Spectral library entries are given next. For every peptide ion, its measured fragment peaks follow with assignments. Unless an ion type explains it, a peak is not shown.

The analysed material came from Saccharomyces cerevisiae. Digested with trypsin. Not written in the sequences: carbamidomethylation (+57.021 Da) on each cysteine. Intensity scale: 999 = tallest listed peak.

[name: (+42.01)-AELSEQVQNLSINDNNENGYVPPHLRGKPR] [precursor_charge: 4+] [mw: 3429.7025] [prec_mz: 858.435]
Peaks
m/z=243.094, I=76 [b2];
m/z=356.183, I=208 [b3];
m/z=425.203, I=125 [b4-H2O];
m/z=443.209, I=171 [b4];
m/z=458.223, I=87 [internal LSEQ];
m/z=529.322, I=711 [y9++];
m/z=554.250, I=215 [b5-H2O];
m/z=578.858, I=147 [y10++];
m/z=682.306, I=79 [b6-H2O];
m/z=781.369, I=150 [b7-H2O];
m/z=799.390, I=230 [b7];
m/z=924.488, I=176 [y16++];
m/z=1195.618, I=104 [y21++];
m/z=1376.796, I=280 [y12];
m/z=1490.832, I=473 [y13];
m/z=1619.868, I=383 [y14];
m/z=1733.892, I=152 [y15];
m/z=1829.950, I=126 [y16-H2O];
m/z=1847.974, I=370 [y16];
m/z=2060.015, I=171 [y18-NH3];
m/z=2077.036, I=860 [y18];
m/z=2190.126, I=297 [y19];
m/z=2259.130, I=191 [y20-H2O];
m/z=2277.146, I=999 [y20];
m/z=2486.232, I=84 [y22-H2O];
m/z=2504.277, I=271 [y22];
m/z=2614.329, I=109 [y23-H2O];
m/z=2731.420, I=101 [y24]
Confidence: 0.99

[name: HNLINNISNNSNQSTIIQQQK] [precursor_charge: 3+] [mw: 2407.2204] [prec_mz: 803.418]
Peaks
m/z=242.151, I=70 [internal IQ];
m/z=258.144, I=132 [y2-NH3];
m/z=347.179, I=115 [b3-H2O];
m/z=348.169, I=64 [b3-NH3];
m/z=365.193, I=381 [b3];
m/z=386.204, I=139 [y3-NH3];
m/z=403.226, I=108 [y3];
m/z=415.256, I=77 [internal STII];
m/z=450.284, I=134 [a4];
m/z=478.278, I=640 [b4];
m/z=513.276, I=301 [y4-H2O];
m/z=514.261, I=286 [y4-NH3];
m/z=531.290, I=460 [y4];
m/z=592.323, I=414 [b5];
m/z=644.374, I=781 [y5];
m/z=678.365, I=118 [a6];
m/z=706.365, I=999 [b6];
m/z=740.437, I=86 [y6-NH3];
m/z=757.455, I=334 [y6];
m/z=791.457, I=258 [a7];
m/z=819.448, I=743 [b7];
m/z=858.509, I=440 [y7];
m/z=888.461, I=180 [b8-H2O];
m/z=906.475, I=126 [b8];
m/z=945.541, I=515 [y8];
m/z=1003.505, I=82 [b18++];
m/z=1056.580, I=97 [y9-NH3];
m/z=1073.606, I=280 [y9];
m/z=1117.533, I=113 [b10-NH3];
m/z=1134.570, I=96 [b10]
Confidence: 0.99